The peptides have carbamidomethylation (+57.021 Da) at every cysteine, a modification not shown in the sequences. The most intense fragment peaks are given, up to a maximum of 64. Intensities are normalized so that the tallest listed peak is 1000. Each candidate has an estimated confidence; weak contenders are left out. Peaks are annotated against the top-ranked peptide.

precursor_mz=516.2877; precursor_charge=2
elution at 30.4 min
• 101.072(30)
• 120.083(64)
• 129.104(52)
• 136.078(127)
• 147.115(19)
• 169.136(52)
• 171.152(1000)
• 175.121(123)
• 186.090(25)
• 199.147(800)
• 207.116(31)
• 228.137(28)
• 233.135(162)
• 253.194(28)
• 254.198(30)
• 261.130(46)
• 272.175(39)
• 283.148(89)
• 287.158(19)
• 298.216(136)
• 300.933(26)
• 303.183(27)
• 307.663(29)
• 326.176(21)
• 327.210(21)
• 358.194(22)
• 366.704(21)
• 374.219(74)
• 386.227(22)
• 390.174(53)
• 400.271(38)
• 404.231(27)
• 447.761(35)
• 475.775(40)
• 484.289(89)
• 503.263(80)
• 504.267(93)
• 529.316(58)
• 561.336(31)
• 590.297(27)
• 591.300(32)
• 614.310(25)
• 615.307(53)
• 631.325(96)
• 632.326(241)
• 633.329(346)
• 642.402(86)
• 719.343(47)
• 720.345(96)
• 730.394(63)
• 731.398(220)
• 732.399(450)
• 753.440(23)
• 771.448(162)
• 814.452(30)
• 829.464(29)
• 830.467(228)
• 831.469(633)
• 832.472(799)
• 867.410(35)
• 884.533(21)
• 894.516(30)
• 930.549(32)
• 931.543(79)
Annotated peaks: 175.121 = y(1), 233.135 = a(2), 261.130 = b(2), 272.175 = y(2), 326.176 = b(3)-CH4SO, 386.227 = y(6) 2+, 390.174 = b(3), 400.271 = y(3), 484.289 = prec-CH4SO 2+, 503.263 = b(4), 529.316 = y(4), 642.402 = y(5), 753.440 = y(6)-H2O, 771.448 = y(6), 884.533 = y(7)
Match: M[Oxidation]IEIEKPR - good
Precursor mass error: +12.3 ppm
Bonds covered: 7 of 7
Neutral mass: 1030.561 Da

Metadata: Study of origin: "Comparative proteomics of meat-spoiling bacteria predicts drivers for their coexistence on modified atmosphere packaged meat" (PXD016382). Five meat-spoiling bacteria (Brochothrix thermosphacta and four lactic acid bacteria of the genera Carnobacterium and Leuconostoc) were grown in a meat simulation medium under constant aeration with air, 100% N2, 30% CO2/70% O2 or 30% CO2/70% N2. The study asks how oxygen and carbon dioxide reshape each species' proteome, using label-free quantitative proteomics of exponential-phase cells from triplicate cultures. Proteolysis: trypsin. Which instrument and fragmentation? Q Exactive HF-X and HCD.